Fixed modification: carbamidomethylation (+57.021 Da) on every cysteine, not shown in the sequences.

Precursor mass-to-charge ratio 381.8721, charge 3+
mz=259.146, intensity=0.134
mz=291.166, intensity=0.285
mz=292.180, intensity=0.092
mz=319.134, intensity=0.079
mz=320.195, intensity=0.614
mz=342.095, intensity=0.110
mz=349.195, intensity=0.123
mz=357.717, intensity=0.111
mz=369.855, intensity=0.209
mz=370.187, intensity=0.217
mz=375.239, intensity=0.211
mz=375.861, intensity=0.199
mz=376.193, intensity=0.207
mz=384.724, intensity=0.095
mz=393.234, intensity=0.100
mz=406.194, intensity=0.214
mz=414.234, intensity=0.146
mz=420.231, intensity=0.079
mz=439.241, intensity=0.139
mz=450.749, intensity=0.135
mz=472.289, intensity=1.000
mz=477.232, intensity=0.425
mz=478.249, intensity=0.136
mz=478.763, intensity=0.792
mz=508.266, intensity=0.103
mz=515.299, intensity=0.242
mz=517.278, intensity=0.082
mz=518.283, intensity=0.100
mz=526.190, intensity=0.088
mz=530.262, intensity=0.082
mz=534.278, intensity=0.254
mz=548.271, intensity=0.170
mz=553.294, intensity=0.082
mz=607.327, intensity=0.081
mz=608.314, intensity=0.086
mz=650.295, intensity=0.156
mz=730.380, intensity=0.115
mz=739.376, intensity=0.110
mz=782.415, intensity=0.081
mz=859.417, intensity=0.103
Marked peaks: 477.232 = y5, 291.166 = y3, 406.194 = y4, 376.193 = p-NH3 3+, 548.271 = y6, 414.234 = b4, 730.380 = y8, 859.417 = y9, 530.262 = y6-H2O
Best candidate: GKVEVT(-18.01)AADGSK
Assignment confidence: strong
Mods: dehydration on T6; Theoretical neutral mass: 1142.5932 Da; Error: +1.2 ppm; Share of listed intensity explained: 22%; Source protein: Dihydrolipoyl dehydrogenase (BHS09_20770, A0AAE6G222); Protein positions: 121-132; Protein's organism: Myxococcus xanthus; Neutral mass: 1142.594 Da

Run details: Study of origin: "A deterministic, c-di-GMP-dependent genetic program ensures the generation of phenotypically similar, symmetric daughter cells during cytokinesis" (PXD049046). The sample is from Myxococcus xanthus. Sample conditions: material: cells; treatment: biotin 100 µM and cephalexin 35 µg/ml; time: 4 h; medium: 1% CTT liquid medium; extract: streptavidin enrichment of biotinylated proteins, on-bead tryptic digest. Proteins were digested with trypsin. Instrument: Orbitrap Exploris 480; fragmentation: HCD.